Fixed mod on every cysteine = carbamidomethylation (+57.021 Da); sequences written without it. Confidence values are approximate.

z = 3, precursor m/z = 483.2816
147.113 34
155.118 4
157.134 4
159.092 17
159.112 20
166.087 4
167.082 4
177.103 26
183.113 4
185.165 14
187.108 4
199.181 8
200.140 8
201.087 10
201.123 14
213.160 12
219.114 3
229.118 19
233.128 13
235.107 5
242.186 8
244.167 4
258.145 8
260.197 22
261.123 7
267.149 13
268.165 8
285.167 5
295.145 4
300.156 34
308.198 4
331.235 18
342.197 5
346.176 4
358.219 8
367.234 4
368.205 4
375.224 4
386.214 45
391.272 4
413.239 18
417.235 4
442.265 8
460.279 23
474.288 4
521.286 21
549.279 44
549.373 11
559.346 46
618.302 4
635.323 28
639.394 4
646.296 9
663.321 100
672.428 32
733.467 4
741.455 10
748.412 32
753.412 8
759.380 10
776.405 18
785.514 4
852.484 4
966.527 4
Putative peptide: RGATYNIIVEALK
Match probability: 0.99
Elemental formula: C65H110N18O19
Calculated monoisotopic mass: 1446.8195 Da
Mass error: +2.4 ppm
Explained intensity: 72%
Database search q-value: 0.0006
Protein: Fibronectin (FN1, Q28377)
Stretches of unproven order: R1-A3
What each peak is:
147.11 → y1
260.20 → y2
331.24 → y3
460.28 → y4
559.35 → y5
672.43 → y6
785.51 → y7
285.17 → b3
386.21 → b4
549.28 → b5
663.32 → b6
776.41 → b7
242.19 → y2-H2O
442.27 → y4-H2O
368.21 → b4-H2O
646.30 → b6-NH3
759.38 → b7-NH3
358.22 → a4
521.29 → a5
635.32 → a6
748.41 → a7
185.17 → int IV-CO
201.09 → int EA
201.12 → int VE-CO
213.16 → int IV
229.12 → int VE
300.16 → int VEA
413.24 → int IVEA

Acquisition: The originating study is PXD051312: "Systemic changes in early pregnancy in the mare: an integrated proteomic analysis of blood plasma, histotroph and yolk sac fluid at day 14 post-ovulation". Species of origin: Equus caballus. Proteolysis was carried out with trypsin. Precursors were fragmented using HCD.